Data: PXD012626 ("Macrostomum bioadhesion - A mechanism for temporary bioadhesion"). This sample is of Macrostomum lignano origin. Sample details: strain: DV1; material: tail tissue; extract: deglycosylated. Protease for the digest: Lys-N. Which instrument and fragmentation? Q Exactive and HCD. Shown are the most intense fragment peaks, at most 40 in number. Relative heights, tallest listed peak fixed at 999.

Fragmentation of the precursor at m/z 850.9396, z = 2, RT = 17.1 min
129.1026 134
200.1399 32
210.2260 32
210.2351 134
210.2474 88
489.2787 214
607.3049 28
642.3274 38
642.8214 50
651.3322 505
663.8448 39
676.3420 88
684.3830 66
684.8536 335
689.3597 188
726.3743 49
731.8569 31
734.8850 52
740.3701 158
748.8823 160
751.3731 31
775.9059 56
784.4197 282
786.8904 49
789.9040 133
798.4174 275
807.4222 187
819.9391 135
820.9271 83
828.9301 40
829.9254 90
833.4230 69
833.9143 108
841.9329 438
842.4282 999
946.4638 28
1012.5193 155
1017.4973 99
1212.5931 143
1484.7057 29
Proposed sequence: KAAEQRAQEAERQVS
Confidence: 99%
Elemental formula: C68H117N25O26
Error: +2.6 ppm
Matched intensity: 72%
Cleavages seen: 10 of 14
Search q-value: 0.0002
Observed mass: 1699.865 Da
Annotation:
200.1399 b2
489.2787 y4
642.3274 y11-H2O++
642.8214 y11-NH3++
651.3322 y11++
676.3420 b12-NH3++
684.3830 b6
684.8536 b12++
689.3597 y6
740.3701 b13-NH3++
748.8823 b13++
751.3731 y13++
786.8904 y14++
789.9040 b14-NH3++
798.4174 b14++
841.9329 parent-H2O++
842.4282 parent-NH3++
946.4638 y8
1012.5193 b9
1017.4973 y9
1212.5931 b11
1484.7057 y13-NH3